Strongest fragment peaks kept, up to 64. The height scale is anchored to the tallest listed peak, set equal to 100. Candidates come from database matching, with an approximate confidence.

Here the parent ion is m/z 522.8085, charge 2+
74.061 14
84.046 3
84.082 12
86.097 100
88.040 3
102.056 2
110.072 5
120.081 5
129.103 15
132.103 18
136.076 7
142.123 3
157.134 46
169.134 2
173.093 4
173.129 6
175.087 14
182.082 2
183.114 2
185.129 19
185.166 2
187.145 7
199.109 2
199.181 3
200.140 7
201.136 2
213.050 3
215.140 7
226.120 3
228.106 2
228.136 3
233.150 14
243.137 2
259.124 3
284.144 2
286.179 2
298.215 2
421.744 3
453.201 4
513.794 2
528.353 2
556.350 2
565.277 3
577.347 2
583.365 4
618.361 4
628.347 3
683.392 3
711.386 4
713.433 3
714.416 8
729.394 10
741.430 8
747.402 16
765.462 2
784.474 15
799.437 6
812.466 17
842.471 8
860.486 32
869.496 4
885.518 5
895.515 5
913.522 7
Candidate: ALLERASATL
Est. probability: 99%
PTMs: none | Calculated monoisotopic mass: 1043.5975 Da | Precursor error: +4.7 ppm | Bonds covered: 7 of 9 | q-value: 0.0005 | Precursor neutral mass: 1043.602 Da | Residues whose order the peaks leave open: A1-L2, A6-S7
Interpreted peaks: 74.061 is Imm-T | 84.046 is Imm-E-H2O | 86.097 is Imm-L/I | 102.056 is Imm-E | 132.103 is y1 | 157.134 is a2 | 173.093 is internal AT | 185.129 is b2 | 215.140 is y2-H2O | 233.150 is y2 | 243.137 is internal LE | 286.179 is y3-H2O | 298.215 is b3 | 421.744 is y8-H2O^2 | 583.365 is b5 | 618.361 is y6 | 713.433 is a7 | 729.394 is y7-H2O | 741.430 is b7 | 747.402 is y7 | 784.474 is a8 | 812.466 is b8 | 842.471 is y8-H2O | 860.486 is y8 | 885.518 is a9 | 895.515 is b9-H2O | 913.522 is b9

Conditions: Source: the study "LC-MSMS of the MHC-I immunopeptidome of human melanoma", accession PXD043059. Sample organism: Homo sapiens. Experimental condition: extract: MHC class I immunoprecipitated peptides. The workflow contained no protease digestion step. The mass spectrometer was orbitrap.